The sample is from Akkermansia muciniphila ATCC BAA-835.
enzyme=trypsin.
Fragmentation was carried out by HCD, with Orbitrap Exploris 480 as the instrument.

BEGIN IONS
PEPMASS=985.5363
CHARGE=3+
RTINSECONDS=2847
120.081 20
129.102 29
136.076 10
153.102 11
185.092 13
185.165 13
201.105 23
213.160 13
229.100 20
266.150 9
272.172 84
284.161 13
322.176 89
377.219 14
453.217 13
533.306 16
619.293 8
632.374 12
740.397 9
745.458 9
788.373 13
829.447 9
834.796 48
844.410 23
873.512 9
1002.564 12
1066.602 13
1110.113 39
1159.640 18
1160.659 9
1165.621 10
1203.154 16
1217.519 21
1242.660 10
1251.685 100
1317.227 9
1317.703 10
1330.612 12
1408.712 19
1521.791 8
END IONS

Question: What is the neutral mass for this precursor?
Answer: By the relation M = (m/z − 1.00728) × 3, M is 2953.587 Da.

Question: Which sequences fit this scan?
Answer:
* (-17.03)-QLPMPSVSGAQIKLLGADYEQLVNSKGK, 90%

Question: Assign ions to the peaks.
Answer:
y(1)-18: 129.10
Imm-Y: 136.08
PS internal: 185.09
LV-28 internal: 185.17
PM-28 internal: 201.11
LV internal: 213.16
PM internal: 229.10
PSV-18 internal: 266.15
PSV internal: 284.16
b(3): 322.18
b(4): 453.22
y(5): 533.31
b(6)-18: 619.29
y(6): 632.37
y(7): 745.46
b(17)-17^2+: 829.45
y(8): 873.51
y(9): 1002.56
y(20)^2+: 1066.60
y(21)^2+: 1110.11
y(22)^2+: 1159.64
y(10): 1165.62
y(23)^2+: 1203.15
y(24)^2+: 1251.69
y(13): 1408.71
y(14): 1521.79

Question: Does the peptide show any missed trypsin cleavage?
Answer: The sequence shows 2: after K13 and K26.